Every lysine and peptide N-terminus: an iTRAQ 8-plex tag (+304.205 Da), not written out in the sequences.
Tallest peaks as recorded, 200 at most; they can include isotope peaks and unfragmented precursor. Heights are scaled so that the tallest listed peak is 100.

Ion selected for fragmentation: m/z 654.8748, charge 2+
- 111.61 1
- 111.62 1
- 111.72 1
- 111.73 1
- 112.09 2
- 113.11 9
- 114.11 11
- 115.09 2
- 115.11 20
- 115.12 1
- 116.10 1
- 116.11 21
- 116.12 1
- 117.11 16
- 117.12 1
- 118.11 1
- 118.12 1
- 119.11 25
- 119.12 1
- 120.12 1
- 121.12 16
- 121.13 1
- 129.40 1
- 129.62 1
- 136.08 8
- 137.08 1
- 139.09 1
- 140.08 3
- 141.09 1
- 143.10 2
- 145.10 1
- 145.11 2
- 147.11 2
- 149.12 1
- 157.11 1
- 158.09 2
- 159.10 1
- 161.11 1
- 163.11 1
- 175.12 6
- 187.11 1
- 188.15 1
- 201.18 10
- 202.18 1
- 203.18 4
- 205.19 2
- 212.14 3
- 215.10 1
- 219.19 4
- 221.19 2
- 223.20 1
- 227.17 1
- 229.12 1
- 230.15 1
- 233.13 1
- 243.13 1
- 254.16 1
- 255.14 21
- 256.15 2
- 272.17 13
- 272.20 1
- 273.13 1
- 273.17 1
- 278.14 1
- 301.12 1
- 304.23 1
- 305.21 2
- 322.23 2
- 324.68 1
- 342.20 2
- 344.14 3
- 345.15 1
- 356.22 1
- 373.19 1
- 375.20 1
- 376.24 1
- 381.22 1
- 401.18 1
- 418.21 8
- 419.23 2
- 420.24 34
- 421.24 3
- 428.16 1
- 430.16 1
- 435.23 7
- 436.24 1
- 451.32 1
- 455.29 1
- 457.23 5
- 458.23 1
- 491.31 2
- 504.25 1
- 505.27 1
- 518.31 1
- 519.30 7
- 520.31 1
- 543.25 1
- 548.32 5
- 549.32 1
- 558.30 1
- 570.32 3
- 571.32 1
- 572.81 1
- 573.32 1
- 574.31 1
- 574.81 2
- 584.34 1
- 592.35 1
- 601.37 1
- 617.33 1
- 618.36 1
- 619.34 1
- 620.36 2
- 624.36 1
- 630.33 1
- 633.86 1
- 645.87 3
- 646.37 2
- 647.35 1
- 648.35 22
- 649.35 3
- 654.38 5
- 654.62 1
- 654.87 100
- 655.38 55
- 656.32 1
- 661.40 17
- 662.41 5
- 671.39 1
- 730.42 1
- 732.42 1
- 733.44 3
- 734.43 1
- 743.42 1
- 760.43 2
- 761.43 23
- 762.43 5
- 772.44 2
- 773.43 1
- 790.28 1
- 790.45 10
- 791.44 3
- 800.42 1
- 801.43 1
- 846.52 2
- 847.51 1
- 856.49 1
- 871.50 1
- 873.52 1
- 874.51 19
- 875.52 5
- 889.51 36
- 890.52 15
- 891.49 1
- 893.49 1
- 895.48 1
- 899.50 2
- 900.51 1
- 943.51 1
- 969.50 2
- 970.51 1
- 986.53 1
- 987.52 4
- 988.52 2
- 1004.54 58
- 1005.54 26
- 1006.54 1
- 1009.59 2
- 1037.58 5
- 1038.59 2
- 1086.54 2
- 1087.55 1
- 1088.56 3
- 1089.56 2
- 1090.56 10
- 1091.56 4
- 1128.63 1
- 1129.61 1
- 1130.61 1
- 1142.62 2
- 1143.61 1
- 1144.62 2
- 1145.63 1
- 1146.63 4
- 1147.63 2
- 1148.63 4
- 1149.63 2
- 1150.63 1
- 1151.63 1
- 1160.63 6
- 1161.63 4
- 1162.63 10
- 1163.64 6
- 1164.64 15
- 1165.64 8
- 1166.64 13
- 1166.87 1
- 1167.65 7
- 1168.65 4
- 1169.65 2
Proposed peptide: DVELLYPR
Confidence: 0.99
Modified residues: only the fixed ones | Elemental formula: C53[13C]7H97N14[15N]O17 | Theoretical neutral mass: 1307.7392 Da | Mass error: -3.2 ppm | Matched intensity: 65% | Source protein: Inter-alpha-trypsin inhibitor heavy chain H1 (ITIH1, Q0VCM5) | Residues: 477-484 | Residues whose order the peaks leave open: none
Annotated peaks:
654.87 parent(2+)
655.38 parent(2+) isotope
889.51 y7
420.24 b1
119.11 tag reporter
761.43 b4
648.35 b3
116.11 tag reporter
255.14 y2-NH3
115.11 tag reporter
874.51 b5
661.40 y5
117.11 tag reporter
121.12 tag reporter
890.52 y7 isotope
272.17 y2
114.11 tag reporter
790.45 y6
113.11 tag reporter
136.08 immonium Y
418.21 y3-NH3
519.30 b2
435.23 y3
175.12 y1
875.52 b5 isotope
548.32 y4
762.43 b4 isotope
662.41 y5 isotope
1037.58 b6
649.35 b3 isotope
791.44 y6 isotope
645.87 parent-H2O(2+)
421.24 b1 isotope
733.44 a4
846.52 a5
1038.59 b6 isotope
342.20 int VEL
620.36 a3
158.09 y1-NH3
1009.59 a6
112.09 immonium R-NH3
491.31 a2
646.37 parent-H2O(2+) isotope
305.21 tag ion
772.44 y6-H2O
256.15 y2-NH3 isotope
549.32 y4 isotope
455.29 int VELL
273.17 y2 isotope
356.22 int ELL
254.16 y2-H2O
436.24 y3 isotope
157.11 y1-H2O
243.13 int EL
120.12 tag reporter
520.31 b2 isotope
229.12 int VE
743.42 b4-H2O
227.17 int LL
871.50 y7-H2O
118.11 tag reporter
118.12 tag reporter
116.12 tag reporter
115.12 tag reporter
630.33 b3-H2O
137.08 immonium Y isotope
116.10 tag reporter

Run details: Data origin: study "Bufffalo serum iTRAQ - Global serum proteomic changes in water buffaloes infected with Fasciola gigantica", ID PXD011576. This one is from Bos taurus. The study examines how infection with the liver fluke Fasciola gigantica changes the serum proteome of water buffaloes, in search of diagnostic biomarkers. Infected and mock-infected buffaloes were sampled at 3, 42 and 70 days post-infection, and pooled serum samples were compared by iTRAQ 8-plex labelling. Selected proteins were then validated by PRM. The sample: material: serum; extract: abundant protein depletion (ProteoMiner), tryptic peptides. Proteins were digested with trypsin. The fragmentation method was HCD, and the measurements were made on LTQ Orbitrap.